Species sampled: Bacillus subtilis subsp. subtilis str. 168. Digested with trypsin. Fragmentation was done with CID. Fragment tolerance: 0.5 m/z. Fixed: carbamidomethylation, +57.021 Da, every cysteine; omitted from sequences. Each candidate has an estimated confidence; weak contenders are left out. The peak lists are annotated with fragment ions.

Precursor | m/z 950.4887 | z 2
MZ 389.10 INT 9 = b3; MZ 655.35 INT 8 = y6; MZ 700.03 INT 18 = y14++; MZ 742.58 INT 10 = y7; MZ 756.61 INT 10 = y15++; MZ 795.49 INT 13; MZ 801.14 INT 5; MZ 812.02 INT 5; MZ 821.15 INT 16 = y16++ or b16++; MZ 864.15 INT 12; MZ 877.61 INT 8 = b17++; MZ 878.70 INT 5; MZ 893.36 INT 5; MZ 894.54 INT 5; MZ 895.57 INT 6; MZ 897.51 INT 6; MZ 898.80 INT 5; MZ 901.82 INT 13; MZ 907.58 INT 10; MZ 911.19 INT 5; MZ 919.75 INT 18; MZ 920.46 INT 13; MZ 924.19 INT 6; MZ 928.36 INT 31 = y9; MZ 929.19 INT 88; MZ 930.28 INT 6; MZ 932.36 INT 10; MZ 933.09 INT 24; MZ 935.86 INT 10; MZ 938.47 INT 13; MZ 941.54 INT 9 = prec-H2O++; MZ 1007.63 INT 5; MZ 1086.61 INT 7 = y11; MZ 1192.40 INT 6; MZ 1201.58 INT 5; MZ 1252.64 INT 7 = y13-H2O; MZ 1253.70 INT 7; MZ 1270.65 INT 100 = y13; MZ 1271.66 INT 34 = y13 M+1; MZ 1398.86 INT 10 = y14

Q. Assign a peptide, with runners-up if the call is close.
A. (+43.01)-TDEIKPSGTGESPLANIK (confidence 85%)

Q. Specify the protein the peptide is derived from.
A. Leucine--tRNA ligase (leuS, P36430), residues 452 to 469.

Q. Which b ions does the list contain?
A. b3 and b17.

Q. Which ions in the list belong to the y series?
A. y6, y7, y9, y11, y13, y14 and y15.